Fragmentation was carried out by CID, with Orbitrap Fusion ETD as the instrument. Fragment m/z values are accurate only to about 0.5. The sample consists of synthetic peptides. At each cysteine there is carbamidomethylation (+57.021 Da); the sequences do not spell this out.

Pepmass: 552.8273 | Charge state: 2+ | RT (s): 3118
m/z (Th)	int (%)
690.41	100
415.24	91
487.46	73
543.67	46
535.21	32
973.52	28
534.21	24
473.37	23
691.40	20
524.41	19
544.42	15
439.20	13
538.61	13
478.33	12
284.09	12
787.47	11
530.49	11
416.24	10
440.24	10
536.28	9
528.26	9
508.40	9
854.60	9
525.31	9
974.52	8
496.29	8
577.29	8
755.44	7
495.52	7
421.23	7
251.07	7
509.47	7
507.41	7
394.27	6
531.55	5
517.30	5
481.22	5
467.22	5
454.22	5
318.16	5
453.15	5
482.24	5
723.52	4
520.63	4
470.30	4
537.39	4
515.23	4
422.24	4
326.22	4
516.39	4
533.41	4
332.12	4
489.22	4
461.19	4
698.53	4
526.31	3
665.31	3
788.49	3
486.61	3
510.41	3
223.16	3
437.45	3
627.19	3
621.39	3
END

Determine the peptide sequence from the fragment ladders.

Taking the precursor at m/z 552.8273 with its charge of 2+, we get a neutral mass of 1103.640 Da.

y ladder as read from the C-terminus, with water plus a proton (19.018) as the base:
y2 318.16: +299.14 = a gap consistent with L/I + W
y3 415.24: +97.08 = P
y4 528.26: +113.02 = L/I
y6 755.44: +227.18 = a gap consistent with A + R, or K/Q + V, or L/I + N
y7 854.60: +99.16 = V
Subtracting the last y ion from MH+: 250.05 = a gap consistent with H + L/I, or S + Y

With a proton (1.007) as the starting point, the b ladder from the N-terminus reads:
b2 251.07: +250.06 = a gap consistent with H + L/I, or S + Y
b4 478.33: +227.26 = a gap consistent with A + R, or K/Q + V, or L/I + N
b5 577.29: +98.96 = V
b6 690.41: +113.12 = L/I
b7 787.47: +97.06 = P
b8 973.52: +186.05 = W
Gap between the last b ion and the whole peptide (MH+, less water): 113.12 = L/I

From b 478.33, y 755.44 and the neutral mass: 128.12 = K/Q

Partial sequence: <gap 250.06>V(K/Q)VLPWL. L is written for L/I.

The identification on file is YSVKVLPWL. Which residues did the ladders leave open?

250.06: YS, 250.095 by calculation
The whole peptide comes to 1103.638 Da, against 1103.640 measured.

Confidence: high
Ion assignments: 223.16 -> a2; 251.07 -> b2; 318.16 -> y2; 332.12 -> b3-H2O; 415.24 -> y3; 416.24 -> y3 M+1; 461.19 -> b4-NH3; 478.33 -> b4; 487.46 -> b8^2; 528.26 -> y4; 543.67 -> precursor-H2O^2; 577.29 -> b5; 690.41 -> b6; 691.40 -> b6 M+1; 755.44 -> y6; 787.47 -> b7; 788.49 -> b7 M+1; 854.60 -> y7; 973.52 -> b8; 974.52 -> b8 M+1